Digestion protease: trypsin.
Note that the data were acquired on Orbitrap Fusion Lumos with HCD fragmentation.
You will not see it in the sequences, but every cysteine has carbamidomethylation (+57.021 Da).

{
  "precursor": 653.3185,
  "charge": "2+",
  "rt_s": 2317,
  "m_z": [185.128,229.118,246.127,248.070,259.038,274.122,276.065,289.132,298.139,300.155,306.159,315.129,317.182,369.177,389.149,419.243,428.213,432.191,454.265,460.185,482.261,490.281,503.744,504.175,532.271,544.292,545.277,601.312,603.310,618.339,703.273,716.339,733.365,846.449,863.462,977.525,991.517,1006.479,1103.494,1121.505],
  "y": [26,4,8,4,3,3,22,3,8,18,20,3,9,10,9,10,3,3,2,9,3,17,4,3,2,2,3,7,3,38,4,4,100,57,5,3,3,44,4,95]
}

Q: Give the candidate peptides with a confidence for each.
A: ALDCIDQAIMR (99%)

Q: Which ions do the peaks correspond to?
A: b2 (185.13) | LD internal (229.12) | CI-CO internal (246.13) | DC-CO internal (248.07) | CI internal (274.12) | DC internal (276.07) | y2-NH3 (289.13) | b3 (300.16) | y2 (306.16) | DQA internal (315.13) | LDC internal (389.15) | y3 (419.24) | IDQA internal (428.21) | a4 (432.19) | b4 (460.19) | y4 (490.28) | y8^2 (503.74) | DCID internal (504.18) | y5-NH3 (601.31) | y5 (618.34) | y6-NH3 (716.34) | y6 (733.37) | y7 (846.45) | y8 (1006.48) | y9-H2O (1103.49) | y9 (1121.51)

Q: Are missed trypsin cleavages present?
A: None were missed.

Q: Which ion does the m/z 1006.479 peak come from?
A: Peak m/z 1006.479 -> y8: the last 8 residues (CIDQAIMR), charge 1+.